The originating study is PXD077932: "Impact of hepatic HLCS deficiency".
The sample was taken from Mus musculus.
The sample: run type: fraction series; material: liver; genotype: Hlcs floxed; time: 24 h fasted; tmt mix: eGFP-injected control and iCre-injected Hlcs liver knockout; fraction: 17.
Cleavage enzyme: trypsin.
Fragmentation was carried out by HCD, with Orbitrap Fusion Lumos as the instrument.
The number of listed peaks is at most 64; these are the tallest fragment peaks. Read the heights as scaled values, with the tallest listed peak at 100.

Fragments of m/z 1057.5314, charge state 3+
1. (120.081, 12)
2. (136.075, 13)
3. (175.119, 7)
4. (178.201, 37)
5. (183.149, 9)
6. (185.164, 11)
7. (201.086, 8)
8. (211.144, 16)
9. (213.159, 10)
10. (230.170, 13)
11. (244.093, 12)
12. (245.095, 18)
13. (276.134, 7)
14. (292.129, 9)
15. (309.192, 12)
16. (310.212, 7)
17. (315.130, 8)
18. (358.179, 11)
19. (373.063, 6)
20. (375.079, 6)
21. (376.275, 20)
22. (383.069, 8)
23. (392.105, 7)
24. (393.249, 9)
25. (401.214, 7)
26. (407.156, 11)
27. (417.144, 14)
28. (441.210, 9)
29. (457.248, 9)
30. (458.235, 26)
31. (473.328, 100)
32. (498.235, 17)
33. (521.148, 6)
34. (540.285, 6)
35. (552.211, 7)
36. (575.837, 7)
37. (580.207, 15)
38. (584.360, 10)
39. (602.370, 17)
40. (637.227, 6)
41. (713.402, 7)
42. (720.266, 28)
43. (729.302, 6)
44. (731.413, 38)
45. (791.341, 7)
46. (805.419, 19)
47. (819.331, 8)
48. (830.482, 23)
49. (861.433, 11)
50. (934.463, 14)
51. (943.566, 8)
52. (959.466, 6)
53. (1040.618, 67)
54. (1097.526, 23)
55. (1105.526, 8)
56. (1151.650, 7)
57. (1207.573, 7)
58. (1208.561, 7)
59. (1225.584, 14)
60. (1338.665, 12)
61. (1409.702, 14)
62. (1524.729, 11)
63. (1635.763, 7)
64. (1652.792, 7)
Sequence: [+229.1629]-YQDIEPMIVTVQDALQYESFIGPER
Est. probability: 0.90
Runners-up: none in contention
Chemical formula: C140[13C]4H221N32[15N]O45S
Calculated mass: 3169.5845 Da
Cleavages seen: 11 of 24
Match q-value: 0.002
Precursor neutral mass: 3169.572 Da
Cleavage: one end was not made by the enzyme
Explained peaks:
175.119: y1
401.214: y3
458.235: y4
805.419: y7
934.463: y8
1097.526: y9
1225.584: y10
1338.665: y11
1409.702: y12
1524.729: y13
1652.792: y14
441.210: y4-NH3
1207.573: y10-H2O
1208.561: y10-NH3
1635.763: y14-NH3
315.130: internal-QDA
120.081: imm. F
136.075: imm. Y
230.170: cleaved tag